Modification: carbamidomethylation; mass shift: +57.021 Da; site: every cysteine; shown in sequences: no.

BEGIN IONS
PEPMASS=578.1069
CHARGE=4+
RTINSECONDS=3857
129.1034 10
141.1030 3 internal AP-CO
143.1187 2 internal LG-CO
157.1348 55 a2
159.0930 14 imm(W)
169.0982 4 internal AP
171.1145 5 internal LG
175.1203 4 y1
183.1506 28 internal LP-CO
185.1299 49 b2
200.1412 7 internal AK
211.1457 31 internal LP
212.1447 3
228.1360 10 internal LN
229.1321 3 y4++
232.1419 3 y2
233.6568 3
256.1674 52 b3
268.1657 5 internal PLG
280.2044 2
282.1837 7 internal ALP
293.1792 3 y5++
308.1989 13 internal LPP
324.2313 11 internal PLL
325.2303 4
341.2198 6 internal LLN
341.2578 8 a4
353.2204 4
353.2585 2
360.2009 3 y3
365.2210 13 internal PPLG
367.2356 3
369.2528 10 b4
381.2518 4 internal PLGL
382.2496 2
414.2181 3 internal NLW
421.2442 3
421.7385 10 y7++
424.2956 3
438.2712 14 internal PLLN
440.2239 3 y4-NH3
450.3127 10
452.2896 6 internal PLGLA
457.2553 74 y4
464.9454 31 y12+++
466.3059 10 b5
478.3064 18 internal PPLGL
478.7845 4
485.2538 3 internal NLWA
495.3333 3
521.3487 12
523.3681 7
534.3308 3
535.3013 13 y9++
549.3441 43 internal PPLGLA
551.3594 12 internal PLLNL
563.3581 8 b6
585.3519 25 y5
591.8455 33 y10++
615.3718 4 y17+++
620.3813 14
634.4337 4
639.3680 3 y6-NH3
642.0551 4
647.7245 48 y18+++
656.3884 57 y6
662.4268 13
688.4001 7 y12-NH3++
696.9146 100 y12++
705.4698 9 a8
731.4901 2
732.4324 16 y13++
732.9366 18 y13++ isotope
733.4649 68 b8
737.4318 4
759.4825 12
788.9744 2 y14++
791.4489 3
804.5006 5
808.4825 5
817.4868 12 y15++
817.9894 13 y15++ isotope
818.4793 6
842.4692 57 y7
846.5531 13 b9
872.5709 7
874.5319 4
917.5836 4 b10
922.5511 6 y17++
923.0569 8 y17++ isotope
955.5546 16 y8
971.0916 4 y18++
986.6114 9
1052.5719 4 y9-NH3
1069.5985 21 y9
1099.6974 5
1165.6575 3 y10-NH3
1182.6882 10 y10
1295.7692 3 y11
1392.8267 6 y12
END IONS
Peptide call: ALALPPLGLAPLLNLWAKPQGR (very strong, 99%)
Chemical formula: C110H181N29O25
Calculated mass: 2308.3783 Da
Matched intensity: 87%
Cleavages seen: 20 of 21
From protein: Sex hormone-binding globulin (SHBG, P04278)
Residues: 325-346
Taxon: Homo sapiens
Observed mass: 2308.398 Da

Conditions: The sample derives from Homo sapiens. Protease used: trypsin. Spectra were acquired by HCD fragmentation.